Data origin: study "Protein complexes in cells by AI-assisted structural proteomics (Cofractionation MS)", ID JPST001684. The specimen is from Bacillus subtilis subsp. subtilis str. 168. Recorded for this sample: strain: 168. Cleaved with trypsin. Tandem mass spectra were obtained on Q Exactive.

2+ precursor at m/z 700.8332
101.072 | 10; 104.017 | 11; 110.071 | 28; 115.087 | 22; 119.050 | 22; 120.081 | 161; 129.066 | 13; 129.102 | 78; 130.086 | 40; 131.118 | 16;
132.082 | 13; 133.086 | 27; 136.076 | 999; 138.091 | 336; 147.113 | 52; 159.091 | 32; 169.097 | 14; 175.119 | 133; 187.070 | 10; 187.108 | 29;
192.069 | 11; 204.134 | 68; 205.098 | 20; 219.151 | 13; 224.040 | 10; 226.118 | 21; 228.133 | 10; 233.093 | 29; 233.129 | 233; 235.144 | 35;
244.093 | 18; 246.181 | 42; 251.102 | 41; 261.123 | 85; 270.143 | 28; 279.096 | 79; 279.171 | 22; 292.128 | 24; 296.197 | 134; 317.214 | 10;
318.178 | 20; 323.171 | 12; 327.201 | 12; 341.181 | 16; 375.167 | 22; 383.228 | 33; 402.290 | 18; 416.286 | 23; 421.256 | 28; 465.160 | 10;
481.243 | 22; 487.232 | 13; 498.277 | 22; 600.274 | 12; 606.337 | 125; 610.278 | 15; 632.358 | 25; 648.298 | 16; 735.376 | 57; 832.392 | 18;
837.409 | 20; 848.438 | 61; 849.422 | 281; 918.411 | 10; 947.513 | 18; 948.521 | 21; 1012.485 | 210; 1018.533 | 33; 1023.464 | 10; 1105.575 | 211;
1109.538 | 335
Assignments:
  175.119 y(1) +R
  421.256 y(3) +FV
  606.337 y(5) +GQ
  735.376 y(6) +E
  849.422 y(7) +N
  1012.485 y(8) +Y
  1109.538 y(9) +P
  129.066 b(2) +AG
  292.128 b(3) +Y
  832.392 y(7)-NH3
  101.072 a(2)
  187.070 int. EG
  233.129 int. YP-CO
  244.093 int. NE
  261.123 int. YP
  375.167 int. PYN
  120.081 imm. F
  136.076 imm. Y
Rank 1: AGYPYNEGQFVR (prob. 0.99)
Formula: C64H89N17O19
Monoisotopic mass: 1399.6521 Da
Error: -0.2 ppm
Bonds covered: 8 of 11
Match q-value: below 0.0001
Protein's organism: Bacillus subtilis
Neutral mass: 1399.652 Da